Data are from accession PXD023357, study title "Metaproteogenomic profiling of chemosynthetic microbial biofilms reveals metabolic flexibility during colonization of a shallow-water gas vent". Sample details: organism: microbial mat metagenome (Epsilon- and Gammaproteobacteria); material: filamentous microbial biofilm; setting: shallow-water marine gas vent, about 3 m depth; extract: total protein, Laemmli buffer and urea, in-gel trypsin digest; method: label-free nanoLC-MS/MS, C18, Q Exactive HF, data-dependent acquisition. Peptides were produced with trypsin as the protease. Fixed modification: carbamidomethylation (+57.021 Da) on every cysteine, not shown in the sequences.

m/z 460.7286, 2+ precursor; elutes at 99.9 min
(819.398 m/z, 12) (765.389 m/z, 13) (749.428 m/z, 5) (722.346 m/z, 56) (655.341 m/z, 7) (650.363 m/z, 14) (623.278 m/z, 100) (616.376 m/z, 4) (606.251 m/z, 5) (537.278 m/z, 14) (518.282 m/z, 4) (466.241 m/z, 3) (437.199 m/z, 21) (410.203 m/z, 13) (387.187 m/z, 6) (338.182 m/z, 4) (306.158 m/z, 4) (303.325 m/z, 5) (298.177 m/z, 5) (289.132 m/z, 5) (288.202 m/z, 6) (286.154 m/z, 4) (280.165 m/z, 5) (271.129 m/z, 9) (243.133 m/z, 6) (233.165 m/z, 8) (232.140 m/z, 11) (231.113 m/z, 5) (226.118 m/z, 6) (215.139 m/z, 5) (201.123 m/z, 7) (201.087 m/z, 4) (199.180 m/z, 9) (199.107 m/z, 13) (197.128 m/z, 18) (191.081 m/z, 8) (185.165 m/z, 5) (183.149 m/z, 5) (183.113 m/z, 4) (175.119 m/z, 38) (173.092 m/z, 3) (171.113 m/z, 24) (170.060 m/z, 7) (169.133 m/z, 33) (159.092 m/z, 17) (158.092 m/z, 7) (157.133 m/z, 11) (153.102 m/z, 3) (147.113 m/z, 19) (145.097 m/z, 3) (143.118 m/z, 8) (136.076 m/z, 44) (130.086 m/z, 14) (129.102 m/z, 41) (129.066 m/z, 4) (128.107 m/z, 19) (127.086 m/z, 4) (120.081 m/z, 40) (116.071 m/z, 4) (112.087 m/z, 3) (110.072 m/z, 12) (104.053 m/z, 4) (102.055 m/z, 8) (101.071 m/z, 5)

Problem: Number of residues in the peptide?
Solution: Its length is 7 residues.

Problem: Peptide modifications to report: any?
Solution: Negative.

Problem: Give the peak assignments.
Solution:
175.119 → y1
306.158 → y2
437.199 → y3
623.278 → y4
722.346 → y5
819.398 → y6
410.203 → y6^2+
199.107 → b2
298.177 → b3
158.092 → y1-NH3
289.132 → y2-NH3
606.251 → y4-NH3
280.165 → b3-H2O
466.241 → b4-H2O
171.113 → a2
169.133 → internal-PV-CO
197.128 → internal-PV
286.154 → internal-VW
104.053 → immonium M
112.087 → immonium R-NH3
159.092 → immonium W

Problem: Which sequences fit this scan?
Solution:
#1 TPVWMMR, 99%

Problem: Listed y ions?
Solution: y1, y2, y3, y4, y5 and y6.

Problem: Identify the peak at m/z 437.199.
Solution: m/z 437.199: y3, the last 3 residues (MMR), charge 1+.